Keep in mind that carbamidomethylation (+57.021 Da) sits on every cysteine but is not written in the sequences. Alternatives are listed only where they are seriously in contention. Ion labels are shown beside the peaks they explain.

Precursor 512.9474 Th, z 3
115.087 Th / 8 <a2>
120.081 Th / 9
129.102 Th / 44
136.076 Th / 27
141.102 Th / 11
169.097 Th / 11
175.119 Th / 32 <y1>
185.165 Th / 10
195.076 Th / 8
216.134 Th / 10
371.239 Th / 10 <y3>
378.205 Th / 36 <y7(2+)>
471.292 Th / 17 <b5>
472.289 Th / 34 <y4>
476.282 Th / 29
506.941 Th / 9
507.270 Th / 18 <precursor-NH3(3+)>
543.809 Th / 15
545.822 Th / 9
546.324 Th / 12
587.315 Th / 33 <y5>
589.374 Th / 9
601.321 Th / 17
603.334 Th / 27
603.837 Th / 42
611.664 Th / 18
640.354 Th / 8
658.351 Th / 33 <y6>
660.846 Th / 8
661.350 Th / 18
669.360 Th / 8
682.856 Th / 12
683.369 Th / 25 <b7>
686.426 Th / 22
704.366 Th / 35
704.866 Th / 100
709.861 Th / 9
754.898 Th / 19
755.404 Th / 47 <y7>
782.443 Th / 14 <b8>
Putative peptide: AASKIPDVPADTPVR
Confidence in the match: 0.90
Chemical formula: C67H113N19O22
Explained intensity: 36%

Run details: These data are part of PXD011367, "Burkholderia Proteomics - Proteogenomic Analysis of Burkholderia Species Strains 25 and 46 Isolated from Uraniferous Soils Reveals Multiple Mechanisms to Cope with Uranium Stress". The sample was sourced from Burkholderia sp. H5.7(2011). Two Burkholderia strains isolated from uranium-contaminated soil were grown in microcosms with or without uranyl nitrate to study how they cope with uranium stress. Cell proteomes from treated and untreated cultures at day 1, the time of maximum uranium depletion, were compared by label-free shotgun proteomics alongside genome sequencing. Conditions of this sample: strain: SRS-46; genome: SAMN08567954; material: cells; treatment: uranyl nitrate; dose: 1000 µM uranium; time: 1 day; medium: 4 M medium with 0.04% yeast extract. Digestion enzyme: trypsin. The spectra were recorded on Q Exactive.